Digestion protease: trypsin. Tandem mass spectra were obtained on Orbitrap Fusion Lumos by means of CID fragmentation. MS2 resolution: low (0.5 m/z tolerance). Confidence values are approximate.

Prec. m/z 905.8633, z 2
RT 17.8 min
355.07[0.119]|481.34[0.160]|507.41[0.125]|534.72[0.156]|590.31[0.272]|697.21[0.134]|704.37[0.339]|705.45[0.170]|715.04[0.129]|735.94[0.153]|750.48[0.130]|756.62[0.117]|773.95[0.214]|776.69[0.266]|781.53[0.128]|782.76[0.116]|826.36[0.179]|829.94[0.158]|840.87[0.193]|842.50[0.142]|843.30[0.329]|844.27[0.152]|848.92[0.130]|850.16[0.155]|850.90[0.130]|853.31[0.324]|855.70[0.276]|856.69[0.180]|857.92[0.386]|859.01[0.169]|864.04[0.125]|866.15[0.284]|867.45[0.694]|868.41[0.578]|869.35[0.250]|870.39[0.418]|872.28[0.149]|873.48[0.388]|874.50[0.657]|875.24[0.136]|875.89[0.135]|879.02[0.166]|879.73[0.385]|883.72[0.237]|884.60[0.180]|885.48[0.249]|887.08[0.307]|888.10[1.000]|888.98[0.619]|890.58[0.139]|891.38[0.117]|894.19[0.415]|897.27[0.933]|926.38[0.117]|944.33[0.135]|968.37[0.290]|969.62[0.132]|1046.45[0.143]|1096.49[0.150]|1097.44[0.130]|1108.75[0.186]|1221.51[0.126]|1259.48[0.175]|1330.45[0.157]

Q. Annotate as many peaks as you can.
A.
b4: 481.34
y5: 590.31
b6-H2O: 697.21
y6: 704.37
y6 M+1: 705.45
y13++: 773.95
b7-NH3: 826.36
b7: 843.30
b7 M+1: 844.27
y7: 867.45
parent-H2O++: 897.27
b8-H2O: 926.38
b8: 944.33
y8: 968.37
y9: 1096.49
y9 M+1: 1097.44
b10: 1221.51
y10: 1259.48
y11: 1330.45

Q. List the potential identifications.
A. TYTDAM[+31.9898]QTYNGNDER (90%)

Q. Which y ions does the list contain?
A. y5, y6, y7, y8, y9, y10, y11 and y13.

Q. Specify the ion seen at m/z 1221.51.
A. m/z 1221.51 is b10: the first 10 residues (TYTDAMQTYN), charge 1+.

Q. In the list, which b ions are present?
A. b4, b7, b8 and b10.

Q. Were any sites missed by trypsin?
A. No missed cleavages.